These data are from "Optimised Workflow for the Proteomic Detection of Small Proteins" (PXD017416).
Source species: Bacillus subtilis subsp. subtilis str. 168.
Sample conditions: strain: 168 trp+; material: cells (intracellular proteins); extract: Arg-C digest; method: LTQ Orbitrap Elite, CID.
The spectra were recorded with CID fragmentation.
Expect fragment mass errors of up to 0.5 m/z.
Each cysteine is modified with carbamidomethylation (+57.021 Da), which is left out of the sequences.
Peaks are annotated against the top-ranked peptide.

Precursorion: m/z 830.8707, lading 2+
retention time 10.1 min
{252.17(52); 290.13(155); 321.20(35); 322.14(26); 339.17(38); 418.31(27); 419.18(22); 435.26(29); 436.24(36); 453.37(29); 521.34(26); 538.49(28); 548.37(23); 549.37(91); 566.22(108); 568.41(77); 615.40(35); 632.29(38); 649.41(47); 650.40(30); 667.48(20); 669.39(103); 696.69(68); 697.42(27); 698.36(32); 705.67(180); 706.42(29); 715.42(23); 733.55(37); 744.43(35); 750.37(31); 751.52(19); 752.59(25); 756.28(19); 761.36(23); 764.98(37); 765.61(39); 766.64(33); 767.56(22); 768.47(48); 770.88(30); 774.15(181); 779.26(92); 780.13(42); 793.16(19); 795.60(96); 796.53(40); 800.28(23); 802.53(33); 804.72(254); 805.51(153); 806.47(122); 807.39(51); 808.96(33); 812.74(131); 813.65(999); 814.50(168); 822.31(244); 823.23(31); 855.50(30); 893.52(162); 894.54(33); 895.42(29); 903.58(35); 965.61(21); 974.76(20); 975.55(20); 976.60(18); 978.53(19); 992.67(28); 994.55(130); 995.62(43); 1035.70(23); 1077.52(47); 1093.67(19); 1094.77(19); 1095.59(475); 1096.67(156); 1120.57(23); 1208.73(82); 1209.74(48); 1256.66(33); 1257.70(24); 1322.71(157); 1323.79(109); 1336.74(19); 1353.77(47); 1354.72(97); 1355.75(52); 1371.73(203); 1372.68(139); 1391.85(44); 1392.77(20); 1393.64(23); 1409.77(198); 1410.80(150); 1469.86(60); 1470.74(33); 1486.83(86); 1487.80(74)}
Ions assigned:
- 290.13: y2 +DR
- 568.41: y4 +YD
- 669.39: y5 +T
- 806.47: y6 +H
- 893.52: y7 +S
- 994.55: y8 +T
- 1095.59: y9 +T
- 1208.73: y10 +I
- 1322.71: y11 +N
- 1409.77: y12 +S
- 705.67: y12^2+
- 774.15: y13^2+ +H
- 252.17: b2 +NH
- 339.17: b3 +S
- 453.37: b4 +N
- 667.48: b6 +IT
- 768.47: b7 +T
- 855.50: b8 +S
- 992.67: b9 +H
- 1093.67: b10 +T
- 1256.66: b11 +Y
- 1371.73: b12 +D
- 1486.83: b13 +D
- 1077.52: y9-18
- 321.20: b3-18
- 435.26: b4-18
- 436.24: b4-17
- 549.37: b5-17
- 649.41: b6-18
- 750.37: b7-18
- 975.55: b9-17
- 1353.77: b12-18
- 1354.72: b12-17
- 822.31: parent-18^2+
- 807.39: y6 isotope
- 894.54: y7 isotope
- 995.62: y8 isotope
- 1096.67: y9 isotope
- 1209.74: y10 isotope
- 1257.70: b11 isotope
- 1323.79: y11 isotope
- 1355.75: b12-17 isotope
- 1372.68: b12 isotope
- 1410.80: y12 isotope
- 1487.80: b13 isotope
Sequence: NHSNITTSHTYDDR (very strong)
Chemical formula: C67H101N23O27
Calculated monoisotopic mass: 1659.7237 Da
Share of listed intensity explained: 55%
Backbone bonds with an ion: 13 of 13
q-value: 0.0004
Protein's organism: Bacillus subtilis
Precursor neutral mass: 1659.727 Da
Order not shown by the fragments: none